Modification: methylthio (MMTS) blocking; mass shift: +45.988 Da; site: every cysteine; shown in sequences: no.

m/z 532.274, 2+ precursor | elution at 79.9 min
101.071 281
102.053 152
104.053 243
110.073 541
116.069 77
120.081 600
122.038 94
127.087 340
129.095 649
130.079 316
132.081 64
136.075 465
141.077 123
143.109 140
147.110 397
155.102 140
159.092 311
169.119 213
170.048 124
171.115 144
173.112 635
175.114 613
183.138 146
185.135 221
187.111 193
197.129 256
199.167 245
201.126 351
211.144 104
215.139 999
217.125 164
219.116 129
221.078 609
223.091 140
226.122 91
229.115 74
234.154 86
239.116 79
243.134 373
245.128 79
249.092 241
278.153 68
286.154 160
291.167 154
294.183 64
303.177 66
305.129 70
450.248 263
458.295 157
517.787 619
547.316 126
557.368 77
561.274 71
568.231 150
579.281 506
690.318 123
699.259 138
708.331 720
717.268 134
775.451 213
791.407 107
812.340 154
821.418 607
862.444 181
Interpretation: ELLEEFQR, confident, 99%
Mods: none
Formula: C47H74N12O16
Matched intensity: 30%
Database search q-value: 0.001
Taxon: Gallus gallus
Observed mass: 1062.533 Da
Fragment matches:
101.071 281 Q immonium
102.053 152 a1+
104.053 243 ?
110.073 541 ?
116.069 77 ?
120.081 600 F immonium
122.038 94 ?
127.087 340 ?
129.095 649 ?
130.079 316 ?
132.081 64 ?
136.075 465 ?
141.077 123 ?
143.109 140 ?
147.110 397 ?
155.102 140 ?
159.092 311 ?
169.119 213 ?
170.048 124 ?
171.115 144 ?
173.112 635 ?
175.114 613 ?
183.138 146 ?
185.135 221 ?
187.111 193 ?
197.129 256 ?
199.167 245 ?
201.126 351 ?
211.144 104 ?
215.139 999 a2+
217.125 164 ?
219.116 129 ?
221.078 609 ?
223.091 140 ?
226.122 91 ?
229.115 74 ?
234.154 86 ?
239.116 79 ?
243.134 373 b2+
245.128 79 ?
249.092 241 ?
278.153 68 ?
286.154 160 y2-NH3+
291.167 154 ?
294.183 64 ?
303.177 66 y2+
305.129 70 ?
450.248 263 y3+
458.295 157 ?
517.787 619 ?
547.316 126 ?
557.368 77 ?
561.274 71 y4-H2O+
568.231 150 ?
579.281 506 y4+
690.318 123 y5-H2O+
699.259 138 ?
708.331 720 y5+
717.268 134 ?
775.451 213 ?
791.407 107 ?
812.340 154 ?
821.418 607 y6+
862.444 181 ?

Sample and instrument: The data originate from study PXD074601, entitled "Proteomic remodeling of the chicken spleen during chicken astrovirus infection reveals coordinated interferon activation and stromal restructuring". Source organism: Gallus gallus. Spleen homogenized in SDS buffer, FASP digestion with trypsin/LysC after TCEP reduction and MMTS alkylation; nanoAcquity UPLC RP-18 160 min gradient, Q Exactive, data-dependent top-12 MS/MS, label-free quantification. Conditions of this sample: strain: specific-pathogen-free White Leghorn; material: spleen; time: 4 days post-infection. The digest was prepared with trypsin. Instrument used: Q Exactive.